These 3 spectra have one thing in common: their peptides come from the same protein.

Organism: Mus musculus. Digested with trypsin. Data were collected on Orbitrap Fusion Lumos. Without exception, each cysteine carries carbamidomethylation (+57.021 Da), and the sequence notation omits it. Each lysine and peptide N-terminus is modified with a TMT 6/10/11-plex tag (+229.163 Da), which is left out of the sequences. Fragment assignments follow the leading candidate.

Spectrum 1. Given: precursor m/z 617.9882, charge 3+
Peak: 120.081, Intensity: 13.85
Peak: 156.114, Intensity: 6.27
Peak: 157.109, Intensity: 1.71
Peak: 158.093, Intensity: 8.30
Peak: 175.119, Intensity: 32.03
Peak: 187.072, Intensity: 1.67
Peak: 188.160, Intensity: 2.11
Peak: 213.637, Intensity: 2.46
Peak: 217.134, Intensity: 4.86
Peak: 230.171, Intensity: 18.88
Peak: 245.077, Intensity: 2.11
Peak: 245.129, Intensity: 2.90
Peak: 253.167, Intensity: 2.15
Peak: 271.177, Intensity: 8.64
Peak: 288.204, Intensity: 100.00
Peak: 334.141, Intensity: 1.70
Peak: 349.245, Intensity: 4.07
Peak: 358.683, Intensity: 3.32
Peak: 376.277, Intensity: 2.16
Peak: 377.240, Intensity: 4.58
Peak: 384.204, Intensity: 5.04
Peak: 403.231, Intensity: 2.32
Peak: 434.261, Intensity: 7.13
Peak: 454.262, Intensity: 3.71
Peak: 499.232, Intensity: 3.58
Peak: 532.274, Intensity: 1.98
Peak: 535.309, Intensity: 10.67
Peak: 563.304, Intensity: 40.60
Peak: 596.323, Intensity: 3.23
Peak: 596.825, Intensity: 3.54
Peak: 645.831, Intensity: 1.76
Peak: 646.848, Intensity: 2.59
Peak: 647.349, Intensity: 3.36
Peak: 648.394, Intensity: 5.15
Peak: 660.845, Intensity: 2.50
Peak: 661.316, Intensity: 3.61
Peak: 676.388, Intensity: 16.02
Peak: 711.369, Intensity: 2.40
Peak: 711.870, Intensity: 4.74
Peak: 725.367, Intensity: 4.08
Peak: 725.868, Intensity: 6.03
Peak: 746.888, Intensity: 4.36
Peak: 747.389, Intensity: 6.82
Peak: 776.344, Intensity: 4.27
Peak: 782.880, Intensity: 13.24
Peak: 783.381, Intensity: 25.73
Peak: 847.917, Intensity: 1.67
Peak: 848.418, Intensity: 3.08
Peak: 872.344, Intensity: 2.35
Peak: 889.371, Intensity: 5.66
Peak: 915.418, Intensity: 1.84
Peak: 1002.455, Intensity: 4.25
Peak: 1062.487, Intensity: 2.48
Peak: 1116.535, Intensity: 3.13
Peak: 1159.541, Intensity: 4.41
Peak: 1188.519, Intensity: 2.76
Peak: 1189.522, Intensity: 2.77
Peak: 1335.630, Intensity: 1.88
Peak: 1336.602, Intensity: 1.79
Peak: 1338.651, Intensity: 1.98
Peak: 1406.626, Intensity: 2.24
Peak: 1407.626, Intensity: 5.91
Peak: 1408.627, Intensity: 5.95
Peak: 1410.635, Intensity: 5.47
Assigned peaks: 175.12 y1 +R; 288.20 y2 +L; 403.23 y3 +D; 532.27 y4 +E; 661.32 y5 +E; 776.34 y6 +D; 377.24 b1 +F; 434.26 b2 +G; 563.30 b3 +E; 676.39 b4 +I; 596.32 b8²⁺; 660.85 b9²⁺ +E; 725.37 b10²⁺ +E; 782.88 b11²⁺ +D; 157.11 y1-H2O; 158.09 y1-NH3; 271.18 y2-NH3; 915.42 y7-NH3; 1062.49 y8-NH3; 1159.54 y9-NH3; 349.25 a1; 535.31 a3; 648.39 a4; 187.07 internal GE; 217.13 internal PF-CO; 245.08 internal DE; 245.13 internal PF; 120.08 imm. F; 230.17 intact tag; 596.83 b8²⁺ 13C; 725.87 b10²⁺ 13C
Match: FGEIPFRDEEDLR (0.99)

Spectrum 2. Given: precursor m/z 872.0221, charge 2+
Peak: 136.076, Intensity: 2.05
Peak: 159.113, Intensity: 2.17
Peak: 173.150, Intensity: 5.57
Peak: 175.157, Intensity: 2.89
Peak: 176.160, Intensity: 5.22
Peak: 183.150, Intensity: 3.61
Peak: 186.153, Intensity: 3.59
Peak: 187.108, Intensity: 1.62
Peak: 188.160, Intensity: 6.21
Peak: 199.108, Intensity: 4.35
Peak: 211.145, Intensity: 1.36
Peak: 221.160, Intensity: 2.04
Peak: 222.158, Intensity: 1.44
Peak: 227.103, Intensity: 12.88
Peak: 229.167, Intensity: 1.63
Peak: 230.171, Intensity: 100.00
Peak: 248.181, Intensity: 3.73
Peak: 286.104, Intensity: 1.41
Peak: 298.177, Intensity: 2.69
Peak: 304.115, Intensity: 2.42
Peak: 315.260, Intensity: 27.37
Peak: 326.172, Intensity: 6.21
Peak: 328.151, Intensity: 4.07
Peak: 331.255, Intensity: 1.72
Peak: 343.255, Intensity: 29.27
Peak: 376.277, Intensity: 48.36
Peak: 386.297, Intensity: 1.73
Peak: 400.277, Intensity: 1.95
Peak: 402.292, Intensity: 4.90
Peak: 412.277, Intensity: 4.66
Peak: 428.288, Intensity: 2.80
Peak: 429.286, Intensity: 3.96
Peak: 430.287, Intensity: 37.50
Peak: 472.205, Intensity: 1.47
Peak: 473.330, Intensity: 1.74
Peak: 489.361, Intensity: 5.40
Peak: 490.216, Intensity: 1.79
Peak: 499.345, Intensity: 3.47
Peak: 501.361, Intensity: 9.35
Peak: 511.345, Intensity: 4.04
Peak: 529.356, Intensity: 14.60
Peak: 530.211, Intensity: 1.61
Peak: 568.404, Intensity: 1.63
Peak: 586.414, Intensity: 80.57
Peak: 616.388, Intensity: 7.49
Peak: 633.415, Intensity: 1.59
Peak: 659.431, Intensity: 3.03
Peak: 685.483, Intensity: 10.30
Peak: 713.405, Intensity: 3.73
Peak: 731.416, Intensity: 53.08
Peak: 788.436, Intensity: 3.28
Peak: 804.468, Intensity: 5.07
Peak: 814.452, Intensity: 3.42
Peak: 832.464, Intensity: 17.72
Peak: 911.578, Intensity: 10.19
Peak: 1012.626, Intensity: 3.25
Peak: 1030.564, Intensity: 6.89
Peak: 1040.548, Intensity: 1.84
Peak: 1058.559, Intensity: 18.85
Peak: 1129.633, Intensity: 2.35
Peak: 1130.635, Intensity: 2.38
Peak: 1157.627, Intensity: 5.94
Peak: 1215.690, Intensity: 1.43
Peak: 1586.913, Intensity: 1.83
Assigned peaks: 376.28 y1 +K; 489.36 y2 +I; 586.41 y3 +P; 685.48 y4 +V; 911.58 y6 +PE; 1012.63 y7 +T; 343.26 b1 +I; 430.29 b2 +S; 529.36 b3 +V; 616.39 b4 +S; 731.42 b5 +D; 832.46 b6 +T; 1058.56 b8 +PE; 1157.63 b9 +V; 568.40 y3-H2O; 412.28 b2-H2O; 511.35 b3-H2O; 713.41 b5-H2O; 814.45 b6-H2O; 1040.55 b8-H2O; 315.26 a1; 402.29 a2; 501.36 a3; 804.47 a6; 1030.56 a8; 1129.63 a9; 159.11 internal SV-CO; 183.15 internal PI-CO; 187.11 internal SV; 199.11 internal TP; 211.15 internal PI; 227.10 internal PE; 286.10 internal SDT-H2O; 304.12 internal SDT; 326.17 internal PEV; 328.15 internal TPE; 230.17 intact tag; 1130.64 a9 13C
Match: ISVSDTPEVPIK (0.99)

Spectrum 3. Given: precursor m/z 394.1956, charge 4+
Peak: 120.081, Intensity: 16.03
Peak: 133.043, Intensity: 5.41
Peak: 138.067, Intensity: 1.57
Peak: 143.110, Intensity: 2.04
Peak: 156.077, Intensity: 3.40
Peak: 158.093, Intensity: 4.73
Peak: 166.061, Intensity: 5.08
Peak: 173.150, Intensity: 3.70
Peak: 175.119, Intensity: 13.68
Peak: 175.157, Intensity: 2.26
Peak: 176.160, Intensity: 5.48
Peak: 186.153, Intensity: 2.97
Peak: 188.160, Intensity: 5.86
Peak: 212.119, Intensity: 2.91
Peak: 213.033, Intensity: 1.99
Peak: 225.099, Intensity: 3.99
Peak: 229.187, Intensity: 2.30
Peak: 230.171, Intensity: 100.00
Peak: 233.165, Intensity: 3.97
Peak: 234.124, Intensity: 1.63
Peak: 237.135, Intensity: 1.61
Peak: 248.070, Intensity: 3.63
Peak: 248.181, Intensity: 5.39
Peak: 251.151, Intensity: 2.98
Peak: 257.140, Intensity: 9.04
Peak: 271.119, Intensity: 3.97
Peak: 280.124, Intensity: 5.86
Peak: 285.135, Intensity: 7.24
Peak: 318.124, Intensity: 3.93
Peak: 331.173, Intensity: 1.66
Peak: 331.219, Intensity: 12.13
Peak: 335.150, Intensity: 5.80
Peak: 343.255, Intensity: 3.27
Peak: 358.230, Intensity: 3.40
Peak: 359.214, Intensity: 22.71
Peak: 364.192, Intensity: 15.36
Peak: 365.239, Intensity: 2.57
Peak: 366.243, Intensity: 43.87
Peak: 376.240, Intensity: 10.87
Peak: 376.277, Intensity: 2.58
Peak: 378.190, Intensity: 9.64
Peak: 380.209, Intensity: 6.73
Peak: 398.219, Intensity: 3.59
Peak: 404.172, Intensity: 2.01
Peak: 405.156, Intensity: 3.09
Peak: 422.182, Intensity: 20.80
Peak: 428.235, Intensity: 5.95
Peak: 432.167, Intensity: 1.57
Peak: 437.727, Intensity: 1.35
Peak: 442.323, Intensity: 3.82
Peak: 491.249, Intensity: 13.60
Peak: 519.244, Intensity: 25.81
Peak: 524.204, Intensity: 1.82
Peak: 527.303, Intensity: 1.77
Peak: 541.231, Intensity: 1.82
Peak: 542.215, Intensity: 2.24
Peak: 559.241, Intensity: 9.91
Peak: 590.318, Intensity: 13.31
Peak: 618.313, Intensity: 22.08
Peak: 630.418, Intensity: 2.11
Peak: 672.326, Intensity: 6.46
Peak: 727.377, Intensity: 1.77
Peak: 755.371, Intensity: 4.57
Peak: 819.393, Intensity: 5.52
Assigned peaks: 175.12 y1 +R; 335.15 y2 +C; 422.18 y3 +S; 559.24 y4 +H; 280.12 y4²⁺; 672.33 y5 +I; 819.39 y6 +F; 359.21 b1 +E; 519.24 b2 +C; 618.31 b3 +V; 755.37 b4 +H; 378.19 b4²⁺; 158.09 y1-NH3; 318.12 y2-NH3; 404.17 y3-H2O; 405.16 y3-NH3; 541.23 y4-H2O; 542.22 y4-NH3; 271.12 y4-H2O²⁺; 331.22 a1; 491.25 a2; 590.32 a3; 727.38 a4; 225.10 internal HS; 237.14 internal VH; 248.07 internal SC; 251.15 internal IH; 257.14 internal HF-CO; 285.14 internal HF; 398.22 internal HFI; 120.08 imm. F; 133.04 imm. C(cam); 230.17 intact tag
Match: ECVHFIHSCR (0.99)

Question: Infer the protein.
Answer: Dual specificity protein phosphatase 15 (Dusp15, Q8R4V2).

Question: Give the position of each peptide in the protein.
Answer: ISVSDTPEVPIK (53-64), ECVHFIHSCR (69-78), FGEIPFRDEEDLR (154-166).

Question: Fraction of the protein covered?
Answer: Of the 235 residues in the protein, the peptides cover 35, or 15%.